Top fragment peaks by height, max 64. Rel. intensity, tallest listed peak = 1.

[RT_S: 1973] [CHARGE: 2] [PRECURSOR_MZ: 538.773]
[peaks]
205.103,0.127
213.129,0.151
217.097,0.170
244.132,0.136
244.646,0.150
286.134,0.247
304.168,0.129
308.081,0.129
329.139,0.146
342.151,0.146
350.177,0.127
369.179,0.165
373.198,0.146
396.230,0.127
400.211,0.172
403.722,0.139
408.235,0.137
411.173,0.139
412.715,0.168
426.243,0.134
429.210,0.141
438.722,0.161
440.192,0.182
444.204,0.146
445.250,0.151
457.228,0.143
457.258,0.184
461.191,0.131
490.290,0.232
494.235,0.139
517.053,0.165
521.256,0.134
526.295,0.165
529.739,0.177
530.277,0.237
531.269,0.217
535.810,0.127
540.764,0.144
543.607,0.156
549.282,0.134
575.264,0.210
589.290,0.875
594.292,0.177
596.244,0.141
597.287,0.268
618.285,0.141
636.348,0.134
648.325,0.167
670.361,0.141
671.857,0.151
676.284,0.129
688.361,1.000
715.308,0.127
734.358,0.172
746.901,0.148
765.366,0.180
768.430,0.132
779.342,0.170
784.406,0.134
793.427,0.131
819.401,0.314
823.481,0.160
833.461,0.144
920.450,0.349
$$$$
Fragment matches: {"y5+": 589.29, "y6+": 688.36, "y7+": 819.40, "y8+": 920.45, "y6-H2O+": 670.36}
Candidate: GVTMVDEGIR, 90%
Molecular formula: C44H77N13O16S | Calculated monoisotopic mass: 1075.5332 Da | Matched intensity: 22% | Observed mass: 1075.531 Da | Residues the ladder does not order: G1-V2, D6-R10

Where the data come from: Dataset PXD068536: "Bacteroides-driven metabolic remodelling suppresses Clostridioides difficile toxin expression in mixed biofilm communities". The sample comes from Phocaeicola dorei CL02T00C15. Sample details: strain: CL02T00C15; medium: SAB+ broth. Cleavage enzyme: trypsin. Mass spectrometer used: timsTOF Pro.